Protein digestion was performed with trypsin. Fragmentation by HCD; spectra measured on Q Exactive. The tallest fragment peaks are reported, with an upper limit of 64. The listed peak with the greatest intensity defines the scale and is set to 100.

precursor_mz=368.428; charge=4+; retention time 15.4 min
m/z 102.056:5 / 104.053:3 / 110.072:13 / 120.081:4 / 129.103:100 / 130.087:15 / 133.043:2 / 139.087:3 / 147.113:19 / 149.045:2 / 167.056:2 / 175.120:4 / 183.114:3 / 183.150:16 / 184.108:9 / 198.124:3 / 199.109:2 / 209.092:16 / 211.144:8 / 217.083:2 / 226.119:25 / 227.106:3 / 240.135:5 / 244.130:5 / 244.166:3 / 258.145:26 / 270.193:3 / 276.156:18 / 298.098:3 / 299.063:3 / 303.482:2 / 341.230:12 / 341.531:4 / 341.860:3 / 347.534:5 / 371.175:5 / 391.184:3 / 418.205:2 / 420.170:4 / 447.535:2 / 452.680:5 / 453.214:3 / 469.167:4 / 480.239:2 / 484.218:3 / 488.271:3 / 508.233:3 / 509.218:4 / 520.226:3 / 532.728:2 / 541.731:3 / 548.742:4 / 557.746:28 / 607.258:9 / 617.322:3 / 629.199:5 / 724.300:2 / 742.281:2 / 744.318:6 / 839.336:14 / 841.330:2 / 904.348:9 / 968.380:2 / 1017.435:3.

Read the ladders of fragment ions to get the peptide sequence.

The precursor ion (m/z 368.428, charge 4+) has a neutral mass of 1469.683 Da.

y ions read from the C-terminal end; the starting point is water plus a proton (19.018):
y1 147.113: +128.095 = K
y2 276.156: +129.043 = E
y3 391.184: +115.028 = D
y4 520.226: +129.042 = E
y5 607.258: +87.032 = S
y6 744.318: +137.060 = H
y7 904.348: +160.030 = C(+57.02)
y8 1017.435: +113.087 = L/I
Delta (MH+ - last y): 453.26 = a gap, not read here

Combined: [453.26]LC[+57.0215]HSEDEK. These steps give only the mass of each gap. I and L are not distinguished.

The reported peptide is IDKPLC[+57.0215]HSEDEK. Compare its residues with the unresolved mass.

- IDKP: calculated 453.259, observed 453.26
Peptide mass: 1469.682 Da (calculated).

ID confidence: very high, 99%
Annotated peaks:
147.113 y1
276.156 y2
391.184 y3
520.226 y4
607.258 y5
744.318 y6
904.348 y7
452.680 y7^2+
1017.435 y8
509.218 y8^2+
557.746 y9^2+
129.103 y1-H2O
130.087 y1-NH3
258.145 y2-H2O
548.742 y9-H2O^2+
371.175 internal-PLC[+57.0215]
469.167 internal-HSED
508.233 internal-PLC[+57.0215]H
102.056 immonium E
110.072 immonium H
133.043 immonium C(cam)